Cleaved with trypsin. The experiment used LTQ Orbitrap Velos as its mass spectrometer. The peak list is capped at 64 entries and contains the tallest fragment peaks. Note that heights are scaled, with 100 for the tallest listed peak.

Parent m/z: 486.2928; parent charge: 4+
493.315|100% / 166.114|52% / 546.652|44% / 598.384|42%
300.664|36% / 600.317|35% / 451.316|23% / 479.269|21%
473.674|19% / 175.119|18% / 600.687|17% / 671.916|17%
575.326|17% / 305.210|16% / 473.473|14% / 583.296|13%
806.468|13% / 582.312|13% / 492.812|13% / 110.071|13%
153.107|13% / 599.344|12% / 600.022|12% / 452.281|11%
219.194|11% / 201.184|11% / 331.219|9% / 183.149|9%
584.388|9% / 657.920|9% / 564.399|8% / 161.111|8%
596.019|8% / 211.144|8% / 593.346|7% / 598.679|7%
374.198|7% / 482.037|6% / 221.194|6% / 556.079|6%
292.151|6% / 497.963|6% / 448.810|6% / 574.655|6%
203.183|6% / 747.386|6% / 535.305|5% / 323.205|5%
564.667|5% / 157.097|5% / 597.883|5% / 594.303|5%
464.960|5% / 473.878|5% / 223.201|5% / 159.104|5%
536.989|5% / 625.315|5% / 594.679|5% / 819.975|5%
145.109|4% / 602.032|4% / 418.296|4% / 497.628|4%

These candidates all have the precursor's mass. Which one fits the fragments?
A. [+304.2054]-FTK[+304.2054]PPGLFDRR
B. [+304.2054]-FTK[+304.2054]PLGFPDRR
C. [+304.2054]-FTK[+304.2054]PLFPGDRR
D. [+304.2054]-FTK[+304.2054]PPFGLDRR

C. Counting the matched b and y ions gives 8 for A, 11 for B, 14 for C and 8 for D.

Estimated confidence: 0.98
Labelled peaks: 175.119 [y1] | 331.219 [y2] | 166.114 [y2++] | 600.317 [y5] | 300.664 [y5++] | 747.386 [y6] | 374.198 [y6++] | 479.269 [y8++] | 497.628 [y10+++] | 452.281 [b1] | 493.315 [b3++] | 598.384 [b5++] | 671.916 [b6++] | 806.468 [b9++] | 582.312 [y5-H2O] | 583.296 [y5-NH3] | 292.151 [y5-NH3++] | 482.037 [prec-NH3++++] | 183.149 [internal PL-CO] | 211.144 [internal PL] | 305.210 [whole tag] | 497.963 [y10+++ M+1]